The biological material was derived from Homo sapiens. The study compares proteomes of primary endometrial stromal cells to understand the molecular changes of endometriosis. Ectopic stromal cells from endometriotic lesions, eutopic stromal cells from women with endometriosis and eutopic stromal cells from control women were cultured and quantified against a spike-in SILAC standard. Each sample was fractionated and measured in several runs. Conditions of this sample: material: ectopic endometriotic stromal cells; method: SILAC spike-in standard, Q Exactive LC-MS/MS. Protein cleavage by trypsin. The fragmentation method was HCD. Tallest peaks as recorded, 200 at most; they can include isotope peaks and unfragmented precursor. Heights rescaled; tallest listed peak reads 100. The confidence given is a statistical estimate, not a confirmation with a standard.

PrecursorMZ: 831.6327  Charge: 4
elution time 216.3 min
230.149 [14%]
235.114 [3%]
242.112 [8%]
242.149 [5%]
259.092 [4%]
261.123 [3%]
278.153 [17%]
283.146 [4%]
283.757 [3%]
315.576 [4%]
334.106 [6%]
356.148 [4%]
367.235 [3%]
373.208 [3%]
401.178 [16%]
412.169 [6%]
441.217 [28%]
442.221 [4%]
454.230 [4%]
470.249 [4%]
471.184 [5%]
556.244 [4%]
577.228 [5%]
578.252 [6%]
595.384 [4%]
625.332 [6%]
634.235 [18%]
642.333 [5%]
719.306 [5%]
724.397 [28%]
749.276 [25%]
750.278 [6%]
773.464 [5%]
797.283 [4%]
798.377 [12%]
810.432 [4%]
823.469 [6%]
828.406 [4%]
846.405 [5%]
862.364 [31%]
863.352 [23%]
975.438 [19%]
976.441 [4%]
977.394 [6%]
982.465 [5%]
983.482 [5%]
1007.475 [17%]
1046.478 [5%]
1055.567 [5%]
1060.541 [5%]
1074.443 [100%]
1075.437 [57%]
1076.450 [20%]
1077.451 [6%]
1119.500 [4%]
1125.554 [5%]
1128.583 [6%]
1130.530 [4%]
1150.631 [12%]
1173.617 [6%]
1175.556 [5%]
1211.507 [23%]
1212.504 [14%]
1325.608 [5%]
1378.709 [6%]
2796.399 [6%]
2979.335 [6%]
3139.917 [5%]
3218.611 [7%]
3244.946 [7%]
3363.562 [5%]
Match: M[+15.9949]ADKDGDLIATKEEFTAFLHPEEYDYMK 0.90
Modifications: oxidation on M1
Elemental formula: C148H219N33O50S2
Calculated monoisotopic mass: 3322.5050 Da
Bond coverage: 13 of 27
Observed mass: 3322.502 Da
Identified fragments: 278.153 y2 | 441.217 y3 | 556.244 y4 | 719.306 y5 | 977.394 y7 | 1074.443 y8 | 1211.507 y9 | 334.106 b3 | 577.228 b5 | 749.276 b7 | 862.364 b8 | 975.438 b9 | 1046.478 b10 | 1125.554 b20^2 | 261.123 y2-17 | 1130.530 y18-18^2 | 230.149 TK internal | 259.092 EE internal | 356.148 PEE internal | 634.235 PEEYD internal | 442.221 y3 M+1 | 750.278 b7 M+1 | 976.441 b9 M+1 | 1075.437 y8 M+1 | 1212.504 y9 M+1